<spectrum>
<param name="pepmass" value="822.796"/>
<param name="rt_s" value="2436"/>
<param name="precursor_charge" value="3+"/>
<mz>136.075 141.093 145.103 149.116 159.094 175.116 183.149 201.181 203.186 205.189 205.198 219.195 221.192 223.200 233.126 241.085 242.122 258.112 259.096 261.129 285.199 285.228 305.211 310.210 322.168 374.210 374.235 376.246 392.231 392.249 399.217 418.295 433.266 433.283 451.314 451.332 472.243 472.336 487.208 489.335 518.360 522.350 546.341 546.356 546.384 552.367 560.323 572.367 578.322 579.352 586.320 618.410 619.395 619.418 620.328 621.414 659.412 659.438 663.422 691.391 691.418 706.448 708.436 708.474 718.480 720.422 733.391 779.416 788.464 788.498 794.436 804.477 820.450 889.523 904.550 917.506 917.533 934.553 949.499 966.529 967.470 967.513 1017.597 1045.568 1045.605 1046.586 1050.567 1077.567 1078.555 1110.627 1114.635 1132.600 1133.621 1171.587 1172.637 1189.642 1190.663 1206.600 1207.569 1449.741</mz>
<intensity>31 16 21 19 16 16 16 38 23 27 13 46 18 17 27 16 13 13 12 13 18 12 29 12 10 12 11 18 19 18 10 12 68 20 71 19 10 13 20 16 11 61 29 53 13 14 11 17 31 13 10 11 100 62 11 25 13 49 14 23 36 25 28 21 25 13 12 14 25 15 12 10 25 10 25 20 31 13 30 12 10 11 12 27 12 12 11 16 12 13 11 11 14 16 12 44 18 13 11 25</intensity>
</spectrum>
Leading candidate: (+304.21)-QIIEEQSGPYIWVPAK(+304.21) [confident]
Modifications: an iTRAQ 8-plex tag on the N-terminus and an iTRAQ 8-plex tag on K16 | Formula: C101[13C]14H180N26[15N]2O31 | Calculated monoisotopic mass: 2465.3780 Da | Bonds covered: 13 of 15 | From protein: Disks large homolog 1 (DLG1, A0ABI7X870) | Location: 921-936 | Measured neutral mass: 2465.366 Da
Assignments: 451.314 is y1, 522.350 is y2, 619.418 is y3, 310.210 is y3++, 718.480 is y4, 904.550 is y5, 433.266 is b1, 546.356 is b2, 659.438 is b3, 917.533 is b5, 1045.568 is b6, 1132.600 is b7, 1189.642 is b8, 1449.741 is b10, 518.360 is a2, 889.523 is a5, 136.075 is imm Y, 159.094 is imm W, 305.211 is tag ion

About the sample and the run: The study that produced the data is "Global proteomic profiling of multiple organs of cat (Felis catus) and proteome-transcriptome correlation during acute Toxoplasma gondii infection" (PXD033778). The material is from Felis catus. Sample details: time: 7 days post-infection. Enzyme used for proteolysis: trypsin. Acquired on TripleTOF 5600.